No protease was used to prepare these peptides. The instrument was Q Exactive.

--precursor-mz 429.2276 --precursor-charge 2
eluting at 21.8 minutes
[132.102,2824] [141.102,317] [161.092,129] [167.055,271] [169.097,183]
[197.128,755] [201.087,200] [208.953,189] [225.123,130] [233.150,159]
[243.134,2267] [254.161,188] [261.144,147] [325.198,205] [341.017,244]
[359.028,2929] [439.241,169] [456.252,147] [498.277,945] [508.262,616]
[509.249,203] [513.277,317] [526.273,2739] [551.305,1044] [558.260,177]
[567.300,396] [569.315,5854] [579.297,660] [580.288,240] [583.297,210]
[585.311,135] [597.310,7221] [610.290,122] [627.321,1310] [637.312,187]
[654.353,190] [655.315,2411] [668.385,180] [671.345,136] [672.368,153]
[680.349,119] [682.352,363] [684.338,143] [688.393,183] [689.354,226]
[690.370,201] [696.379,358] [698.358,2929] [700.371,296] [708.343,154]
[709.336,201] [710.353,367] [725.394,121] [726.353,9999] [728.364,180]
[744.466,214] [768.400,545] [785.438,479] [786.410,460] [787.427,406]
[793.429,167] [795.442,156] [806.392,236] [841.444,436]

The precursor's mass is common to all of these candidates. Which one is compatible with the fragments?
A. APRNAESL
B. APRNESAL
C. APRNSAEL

APRNSAEL, option C. Ion matches (b and y): 7 for A, 8 for B and 10 for C.

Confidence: 0.99
Ions assigned:
726.353: b7
597.310: b6
569.315: a6
698.358: a7
132.102: y1
526.273: b5
655.315: internal PRNSAE
243.134: y2-H2O
498.277: a5
579.297: b6-H2O
508.262: b5-H2O
768.400: y7-H2O
786.410: y7
141.102: a2
580.288: b6-NH3
689.354: y6
325.198: b3
509.249: b5-NH3
201.087: internal AE
254.161: internal PR
169.097: b2
439.241: b4
708.343: b7-H2O
261.144: y2
671.345: y6-H2O